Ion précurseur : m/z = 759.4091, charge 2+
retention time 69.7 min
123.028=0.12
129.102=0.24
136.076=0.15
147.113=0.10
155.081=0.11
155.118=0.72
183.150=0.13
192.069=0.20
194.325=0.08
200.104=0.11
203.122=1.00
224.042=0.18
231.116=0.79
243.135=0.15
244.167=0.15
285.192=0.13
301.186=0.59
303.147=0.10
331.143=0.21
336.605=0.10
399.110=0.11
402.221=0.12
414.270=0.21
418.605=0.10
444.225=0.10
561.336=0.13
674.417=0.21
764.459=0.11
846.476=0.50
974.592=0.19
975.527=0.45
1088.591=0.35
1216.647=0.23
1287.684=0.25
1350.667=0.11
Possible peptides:
1. VMAGALEGDLFIGPK | 0.50
2. VMAGALEGDIFIGPK | 0.50
The I/L forms fit the peaks equally well.
Observed mass: 1516.804 Da
Fragment ions (best match):
ion	m/z
a2	203.122
b2	231.116
y3	301.186
y8	846.476
y9	975.527
y10	1088.591
y13	1287.684
y1-H2O	129.102
y12	1216.647
int MAGA	331.143
y4	414.270
y6	674.417
int LE	243.135
y2	244.167
y5	561.336
int GP	155.081
int AGA	200.104
y1	147.113

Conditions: The sample was prepared from Mus musculus. Sample conditions: material: primary oligodendrocytes, cultured; genotype: iBot;Cnp-Cre (oligodendrocyte botulinum toxin, VAMP2/3 inactivated); time: 5 days differentiation; medium: DMEM-SATO differentiation medium with T3; extract: streptavidin pulldown of surface-biotinylated proteins. The peptides come from proteins digested with trypsin. For these measurements the instrument was Q Exactive HF.